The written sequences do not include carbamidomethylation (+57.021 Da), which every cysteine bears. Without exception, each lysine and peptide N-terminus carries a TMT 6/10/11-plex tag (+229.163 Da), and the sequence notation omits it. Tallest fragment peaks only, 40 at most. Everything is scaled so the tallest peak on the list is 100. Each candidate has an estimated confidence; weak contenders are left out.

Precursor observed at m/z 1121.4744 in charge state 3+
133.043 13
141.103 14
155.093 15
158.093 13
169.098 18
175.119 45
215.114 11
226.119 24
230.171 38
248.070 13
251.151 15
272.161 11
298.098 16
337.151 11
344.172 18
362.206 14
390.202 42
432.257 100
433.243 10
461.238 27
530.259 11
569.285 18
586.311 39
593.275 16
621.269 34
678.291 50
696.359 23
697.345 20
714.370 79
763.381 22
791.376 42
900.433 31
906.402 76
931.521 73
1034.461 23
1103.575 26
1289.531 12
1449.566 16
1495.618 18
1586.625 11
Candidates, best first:
  CACGLDQSCVDPALHCNCDADQPQWR: 0.99
Chemical formula: C132[13C]4H209N42[15N]O47S5
Calculated monoisotopic mass: 3361.3994 Da
Precursor mass error: +0.6 ppm
Intensity explained: 75%
Backbone bonds with an ion: 15 of 25
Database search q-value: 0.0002
Residues the ladder does not order: S8-D11, P12-L14, N17-D19, A20-D21, P23-W25
Labelled peaks:
133.043 13 imm(C(cam))
141.103 14 internal-PA-28
155.093 15 ?
158.093 13 y(1)-17
169.098 18 internal-PA
175.119 45 y(1)
215.114 11 ?
226.119 24 internal-QP
230.171 38 tag ion
248.070 13 internal-SC
251.151 15 internal-LH
272.161 11 ?
298.098 16 internal-HC
337.151 11 ?
344.172 18 y(2)-17
362.206 14 a(1)
390.202 42 b(1)
432.257 100 ?
433.243 10 a(2)
461.238 27 b(2)
530.259 11 ?
569.285 18 y(4)-17
586.311 39 y(4)
593.275 16 a(3)
621.269 34 b(3)
678.291 50 b(4)
696.359 23 ?
697.345 20 y(5)-17
714.370 79 y(5)
763.381 22 a(5)
791.376 42 b(5)
900.433 31 y(7)
906.402 76 b(6)
931.521 73 ?
1034.461 23 b(7)
1103.575 26 ?
1289.531 12 y(10)
1449.566 16 y(11)
1495.618 18 b(11)
1586.625 11 y(12)

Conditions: Species sampled: Mus musculus. Recorded for this sample: material: spinal cord, Triton X-100 insoluble fraction; extract: 0.5% Triton X-100 insoluble fraction. Peptides were produced with trypsin as the protease. What were the spectra measured on? Orbitrap Fusion Lumos.